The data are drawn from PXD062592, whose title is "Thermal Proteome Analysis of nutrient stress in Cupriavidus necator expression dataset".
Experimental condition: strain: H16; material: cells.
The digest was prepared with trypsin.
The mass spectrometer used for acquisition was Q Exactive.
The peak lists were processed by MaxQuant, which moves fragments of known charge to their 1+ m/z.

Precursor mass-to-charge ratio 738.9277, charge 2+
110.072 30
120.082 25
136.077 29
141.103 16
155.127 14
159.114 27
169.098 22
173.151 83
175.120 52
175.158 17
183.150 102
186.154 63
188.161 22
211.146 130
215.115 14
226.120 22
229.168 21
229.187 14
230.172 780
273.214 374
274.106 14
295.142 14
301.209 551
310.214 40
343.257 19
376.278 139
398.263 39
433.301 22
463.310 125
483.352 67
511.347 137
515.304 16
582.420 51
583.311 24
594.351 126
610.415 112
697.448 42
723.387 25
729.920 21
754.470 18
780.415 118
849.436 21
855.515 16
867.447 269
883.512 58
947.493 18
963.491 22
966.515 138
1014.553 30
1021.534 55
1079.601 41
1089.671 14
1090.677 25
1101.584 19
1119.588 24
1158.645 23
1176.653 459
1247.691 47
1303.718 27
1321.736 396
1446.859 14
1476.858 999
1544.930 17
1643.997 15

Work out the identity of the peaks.
376.278: y1+
463.310: y2+
594.351: y3+
723.387: y4+
780.415: y5+
867.447: y6+
966.515: y7+
1079.601: y8+
1176.653: y9+
301.209: b1+
398.263: b2+
511.347: b3+
610.415: b4+
697.448: b5+
754.470: b6+
883.512: b7+
1014.553: b8+
1101.584: b9+
849.436: y6-H2O+
1158.645: y9-H2O+
273.214: a1+
483.352: a3+
582.420: a4+
855.515: a7+
729.920: precursor-H2O++
1476.858: precursor+
183.150: int(PL-CO)
211.146: int(PL)
274.106: int(SGE)
310.214: int(PLV)
583.311: int(PLVSGE)
230.172: intact tag

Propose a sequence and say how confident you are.
1. (+229.16)-APLVSGEMSK(+229.16): near certain, 99%

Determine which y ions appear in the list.
y1, y2, y3, y4, y5, y6, y7, y8 and y9.

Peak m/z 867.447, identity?
m/z 867.447 is due to y6+, that is, the last 6 residues (SGEMSK), charge 1+.

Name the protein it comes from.
ABC-type transporter, periplasmic component: HAAT family (H16_A3630, Q0K5N4), residues 251 to 260.

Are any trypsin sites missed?
Missed cleavages: none.